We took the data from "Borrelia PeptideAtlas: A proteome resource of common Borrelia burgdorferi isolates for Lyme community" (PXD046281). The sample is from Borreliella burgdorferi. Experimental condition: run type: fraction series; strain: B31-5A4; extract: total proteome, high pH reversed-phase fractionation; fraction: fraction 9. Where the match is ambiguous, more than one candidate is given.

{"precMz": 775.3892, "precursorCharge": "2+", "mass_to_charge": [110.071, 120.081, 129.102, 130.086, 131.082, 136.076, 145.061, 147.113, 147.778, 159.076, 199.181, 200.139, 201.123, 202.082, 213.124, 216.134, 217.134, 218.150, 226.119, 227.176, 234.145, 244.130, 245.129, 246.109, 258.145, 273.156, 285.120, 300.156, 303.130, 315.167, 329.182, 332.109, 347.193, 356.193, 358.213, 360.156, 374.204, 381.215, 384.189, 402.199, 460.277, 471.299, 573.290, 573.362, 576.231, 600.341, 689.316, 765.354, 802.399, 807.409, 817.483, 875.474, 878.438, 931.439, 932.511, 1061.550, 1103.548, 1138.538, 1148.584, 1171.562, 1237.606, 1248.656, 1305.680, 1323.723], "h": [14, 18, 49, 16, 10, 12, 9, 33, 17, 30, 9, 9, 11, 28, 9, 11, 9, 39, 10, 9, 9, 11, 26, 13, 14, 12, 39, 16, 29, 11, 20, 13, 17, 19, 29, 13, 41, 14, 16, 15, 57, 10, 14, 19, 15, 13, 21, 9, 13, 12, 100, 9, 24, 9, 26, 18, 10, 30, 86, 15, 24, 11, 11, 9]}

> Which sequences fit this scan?
TGSGVSEN[+0.9840]PFILEAK
Reliability: high

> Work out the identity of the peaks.
- 147.113: y1+
- 218.150: y2+
- 347.193: y3+
- 460.277: y4+
- 573.362: y5+
- 817.483: y7+
- 932.511: y8+
- 1061.550: y9+
- 1148.584: y10+
- 159.076: b2+
- 246.109: b3+
- 303.130: b4+
- 402.199: b5+
- 129.102: y1-H2O+
- 130.086: y1-NH3+
- 200.139: y2-H2O+
- 201.123: y2-NH3+
- 329.182: y3-H2O+
- 285.120: b4-H2O+
- 384.189: b5-H2O+
- 131.082: a2+
- 374.204: a5+
- 145.061: internal-GS
- 199.181: internal-IL-CO
- 202.082: internal-GSG
- 217.134: internal-PF-CO
- 226.119: internal-SGV-H2O
- 227.176: internal-IL
- 244.130: internal-SGV
- 245.129: internal-PF
- 332.109: internal-SEN[+0.9840]
- 358.213: internal-PFI
- 360.156: internal-N[+0.9840]PF
- 471.299: internal-PFIL
- 600.341: internal-PFILE
- 120.081: imm(F)

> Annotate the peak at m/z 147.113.
The signal at m/z 147.113 is annotated y1+: the last residue (K), charge 1+.